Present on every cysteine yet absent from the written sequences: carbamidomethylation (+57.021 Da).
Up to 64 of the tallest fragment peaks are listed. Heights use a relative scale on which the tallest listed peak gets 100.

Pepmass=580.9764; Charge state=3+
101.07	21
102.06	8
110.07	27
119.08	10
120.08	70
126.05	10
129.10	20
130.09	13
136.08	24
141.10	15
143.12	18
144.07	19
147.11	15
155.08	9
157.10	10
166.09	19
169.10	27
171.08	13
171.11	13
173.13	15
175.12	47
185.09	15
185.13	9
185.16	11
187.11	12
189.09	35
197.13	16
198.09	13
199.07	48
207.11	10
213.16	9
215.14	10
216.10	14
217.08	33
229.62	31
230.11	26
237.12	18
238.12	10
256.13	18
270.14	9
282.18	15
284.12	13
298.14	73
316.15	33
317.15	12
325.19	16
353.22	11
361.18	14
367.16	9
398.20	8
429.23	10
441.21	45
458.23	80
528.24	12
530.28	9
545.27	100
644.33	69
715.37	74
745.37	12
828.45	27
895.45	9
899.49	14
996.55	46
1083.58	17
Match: DTVLTQSPALAVSPGER
Match confidence: confident
Modified residues: none
Formula: C74H125N21O27
Monoisotopic mass: 1739.9054 Da
Bonds covered: 14 of 16
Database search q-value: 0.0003
Neutral mass: 1739.907 Da
Cleavage: one end was not made by the enzyme
Stretches of unproven order: D1-T2, G15-E16
Peak assignments: 175.12 = y1 | 361.18 = y3 | 458.23 = y4 | 229.62 = y4 2+ | 545.27 = y5 | 644.33 = y6 | 715.37 = y7 | 828.45 = y8 | 899.49 = y9 | 996.55 = y10 | 1083.58 = y11 | 217.08 = b2 | 316.15 = b3 | 429.23 = b4 | 530.28 = b5 | 745.37 = b7 | 441.21 = y4-NH3 | 528.24 = y5-NH3 | 199.07 = b2-H2O | 298.14 = b3-H2O | 895.45 = b9-H2O | 189.09 = a2 | 141.10 = internal PA-CO | 143.12 = internal AV-CO | 155.08 = internal PG | 157.10 = internal SP-CO | 169.10 = internal PA | 171.11 = internal AV | 185.09 = internal SP | 185.13 = internal AL | 185.16 = internal VL-CO | 187.11 = internal VS | 197.13 = internal LT-H2O | 198.09 = internal QS-H2O | 213.16 = internal VL | 215.14 = internal LT | 216.10 = internal QS | 230.11 = internal TQ | 238.12 = internal SPA-H2O | 256.13 = internal SPA | 282.18 = internal PAL | 284.12 = internal PGE | 317.15 = internal TQS | 353.22 = internal PALA | 101.07 = Q immonium | 102.06 = E immonium

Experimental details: Organism(s): Rattus norvegicus. Sample conditions: method: nanoLC-MS/MS, data-dependent acquisition, label-free. The proteins were cleaved with trypsin.